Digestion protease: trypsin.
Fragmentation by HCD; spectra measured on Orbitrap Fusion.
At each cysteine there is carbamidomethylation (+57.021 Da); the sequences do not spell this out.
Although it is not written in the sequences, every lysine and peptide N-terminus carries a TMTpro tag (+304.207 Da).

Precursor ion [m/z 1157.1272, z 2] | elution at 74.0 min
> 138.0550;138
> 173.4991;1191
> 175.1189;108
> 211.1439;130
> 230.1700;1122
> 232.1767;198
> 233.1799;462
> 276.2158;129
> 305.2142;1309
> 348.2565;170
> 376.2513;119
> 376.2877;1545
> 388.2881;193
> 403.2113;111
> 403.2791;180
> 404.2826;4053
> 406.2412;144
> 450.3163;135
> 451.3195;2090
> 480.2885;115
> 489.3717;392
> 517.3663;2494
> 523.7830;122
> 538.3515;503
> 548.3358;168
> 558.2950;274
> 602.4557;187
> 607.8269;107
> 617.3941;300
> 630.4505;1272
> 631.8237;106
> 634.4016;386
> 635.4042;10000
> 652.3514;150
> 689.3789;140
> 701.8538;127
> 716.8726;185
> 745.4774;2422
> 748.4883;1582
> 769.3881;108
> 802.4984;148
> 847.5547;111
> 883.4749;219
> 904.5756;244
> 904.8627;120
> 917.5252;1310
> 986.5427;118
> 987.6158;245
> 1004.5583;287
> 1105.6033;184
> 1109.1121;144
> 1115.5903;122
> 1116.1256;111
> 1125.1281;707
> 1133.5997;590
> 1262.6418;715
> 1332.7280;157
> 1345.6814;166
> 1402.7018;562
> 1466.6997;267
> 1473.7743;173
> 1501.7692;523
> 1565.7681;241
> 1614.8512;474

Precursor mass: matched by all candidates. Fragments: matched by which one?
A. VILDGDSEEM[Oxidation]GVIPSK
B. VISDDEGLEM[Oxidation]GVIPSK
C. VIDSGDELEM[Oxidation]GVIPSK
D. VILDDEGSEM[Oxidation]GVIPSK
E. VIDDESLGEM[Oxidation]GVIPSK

(A)
The number of matched b and y ions is 17 for A, 12 for B, 12 for C, 14 for D and 12 for E.

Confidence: very high
Assigned peaks: y_1 +K at 451.32; y_2 +S at 538.35; y_3 +P at 635.40; y_4 +I at 748.49; y_5 +V at 847.55; y_6 +G at 904.58; b_1 +V at 404.28; b_2 +I at 517.37; b_3 +L at 630.45; b_4 +D at 745.48; b_5 +G at 802.50; b_6 +D at 917.53; b_7 +S at 1004.56; b_8 +E at 1133.60; b_9 +E at 1262.64; b_11 +M[Oxidation]G at 1466.70; b_12 +V at 1565.77; y_3-H2O at 617.39; y_7-CH4SO at 987.62; y_10-CH4SO at 1332.73; b_7-H2O at 986.54; b_8-H2O at 1115.59; b_10-CH4SO at 1345.68; b_11-CH4SO at 1402.70; b_12-CH4SO at 1501.77; b_13-CH4SO at 1614.85; a_1 at 376.29; a_2 at 489.37; a_3 at 602.46; a_8 at 1105.60; parent-CH4SO^2+ at 1125.13; int IP at 211.14; tag ion at 305.21